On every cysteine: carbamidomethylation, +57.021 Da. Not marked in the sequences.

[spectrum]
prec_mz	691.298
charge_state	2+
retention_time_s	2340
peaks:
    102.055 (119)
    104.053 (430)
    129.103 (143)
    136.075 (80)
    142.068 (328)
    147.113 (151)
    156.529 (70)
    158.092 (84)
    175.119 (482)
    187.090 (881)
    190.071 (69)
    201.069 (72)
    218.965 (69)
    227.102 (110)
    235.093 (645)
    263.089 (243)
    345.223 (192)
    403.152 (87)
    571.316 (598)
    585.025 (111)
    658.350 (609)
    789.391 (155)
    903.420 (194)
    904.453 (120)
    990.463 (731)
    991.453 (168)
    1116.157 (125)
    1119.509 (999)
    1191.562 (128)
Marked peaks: y1 175.12, y3 345.22, y5 571.32, y6 658.35, y7 789.39, y9 990.46, y10 1119.51, b2 263.09, y1-NH3 158.09, a2 235.09, int(PE) 227.10, imm(E) 102.06, imm(M) 104.05
Peptide candidates:
1) MMESNMSPEAVR: near certain
PTMs: none
Calculated monoisotopic mass: 1380.5836 Da
Explained intensity: 66%
Bond coverage: 7 of 11
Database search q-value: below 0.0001

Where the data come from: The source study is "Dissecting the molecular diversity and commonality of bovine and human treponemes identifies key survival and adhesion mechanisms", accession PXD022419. Recorded for this sample: material: cell pellet. Proteolytic enzyme: trypsin. Run on Q Exactive.